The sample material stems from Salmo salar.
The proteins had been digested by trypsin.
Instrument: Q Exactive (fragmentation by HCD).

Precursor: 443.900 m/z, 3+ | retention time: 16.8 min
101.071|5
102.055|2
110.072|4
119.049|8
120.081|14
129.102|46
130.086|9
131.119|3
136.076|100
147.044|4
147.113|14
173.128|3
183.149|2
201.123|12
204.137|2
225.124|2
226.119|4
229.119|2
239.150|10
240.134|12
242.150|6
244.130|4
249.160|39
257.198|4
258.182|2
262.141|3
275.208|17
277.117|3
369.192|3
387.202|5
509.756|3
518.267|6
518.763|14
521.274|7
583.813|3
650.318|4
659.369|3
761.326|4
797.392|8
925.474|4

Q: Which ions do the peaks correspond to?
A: 147.113 (y1), 275.208 (y2), 521.274 (y4), 650.318 (y5), 797.392 (y6), 925.474 (y7), 583.813 (y9^2), 129.102 (y1-18), 130.086 (y1-17), 257.198 (y2-18), 258.182 (y2-17), 518.267 (y8-18^2), 518.763 (y8-17^2), 387.202 (b3-18), 249.160 (a2), 242.150 (IQ internal), 244.130 (DK internal), 277.117 (FE internal), 101.071 (imm. Q), 102.055 (imm. E), 120.081 (imm. F), 136.076 (imm. Y)

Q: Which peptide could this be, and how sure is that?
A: YIQKFEMDKK 99%

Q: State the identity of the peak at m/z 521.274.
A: The ion observed at m/z 521.274 is y4. It represents the last 4 residues (MDKK), charge 1+.

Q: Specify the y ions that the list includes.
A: y1, y2, y4, y5, y6, y7 and y9.

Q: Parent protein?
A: Complement C3 isoform X1 (LOC106564830, A0A1S3L7F1), residues 1416 to 1425.